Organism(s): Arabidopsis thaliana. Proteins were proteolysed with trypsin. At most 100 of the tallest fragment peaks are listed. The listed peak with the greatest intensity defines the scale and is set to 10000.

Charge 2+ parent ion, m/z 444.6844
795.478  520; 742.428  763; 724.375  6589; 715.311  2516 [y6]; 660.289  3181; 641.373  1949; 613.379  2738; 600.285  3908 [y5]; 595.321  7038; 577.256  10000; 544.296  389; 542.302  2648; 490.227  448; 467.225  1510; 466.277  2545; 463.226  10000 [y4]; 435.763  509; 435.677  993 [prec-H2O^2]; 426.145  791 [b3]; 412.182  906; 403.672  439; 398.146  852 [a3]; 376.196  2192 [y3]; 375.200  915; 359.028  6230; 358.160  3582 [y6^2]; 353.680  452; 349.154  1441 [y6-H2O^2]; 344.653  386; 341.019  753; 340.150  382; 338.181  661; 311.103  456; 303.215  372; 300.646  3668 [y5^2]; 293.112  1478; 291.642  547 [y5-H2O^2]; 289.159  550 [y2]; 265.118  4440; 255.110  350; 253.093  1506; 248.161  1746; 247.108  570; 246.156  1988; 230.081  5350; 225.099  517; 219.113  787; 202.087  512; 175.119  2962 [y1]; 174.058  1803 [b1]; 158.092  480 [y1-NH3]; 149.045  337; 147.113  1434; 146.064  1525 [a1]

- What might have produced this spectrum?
  (ac)-MDHSSNR, very strong, 99%

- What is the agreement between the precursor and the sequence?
  Theoretical m/z 444.6851; mass error -1.5 ppm.

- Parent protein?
  SNF1-related protein kinase catalytic subunit alpha KIN11 (KIN11, P92958), residues 1 to 7 (not unique: other genes encoding it, 1).

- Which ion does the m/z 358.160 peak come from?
  m/z 358.160 is y6^2: the last 6 residues (DHSSNR), charge 2+.